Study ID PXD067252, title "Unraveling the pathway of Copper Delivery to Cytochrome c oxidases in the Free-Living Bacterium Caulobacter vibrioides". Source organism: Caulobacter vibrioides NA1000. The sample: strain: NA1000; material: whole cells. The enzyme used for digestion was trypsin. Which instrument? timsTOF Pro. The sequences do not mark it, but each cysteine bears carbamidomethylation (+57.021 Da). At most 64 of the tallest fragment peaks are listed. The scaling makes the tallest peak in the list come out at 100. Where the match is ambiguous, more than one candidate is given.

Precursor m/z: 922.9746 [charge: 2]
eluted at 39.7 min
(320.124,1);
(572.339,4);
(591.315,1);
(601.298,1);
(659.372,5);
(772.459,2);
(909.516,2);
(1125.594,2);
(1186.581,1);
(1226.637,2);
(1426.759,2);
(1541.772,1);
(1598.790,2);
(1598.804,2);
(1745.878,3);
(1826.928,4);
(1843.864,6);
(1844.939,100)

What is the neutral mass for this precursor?
1843.935 Da, i.e. (m/z − 1.00728) × 2.

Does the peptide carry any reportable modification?
No, nothing to report.

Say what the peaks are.
572.34 y6; 659.37 y7 +S; 772.46 y8 +I; 909.52 y9 +H; 1125.59 y11 +TD; 1226.64 y12 +T; 1426.76 y14 +SI; 1541.77 y15 +D; 1598.80 y16 +G; 1745.88 y17 +F; 1186.58 b11; 601.30 b6-H2O; 1844.94 parent

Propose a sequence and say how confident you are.
VFGDSITTDHISPAGSIK
Assignment confidence: near certain, 99%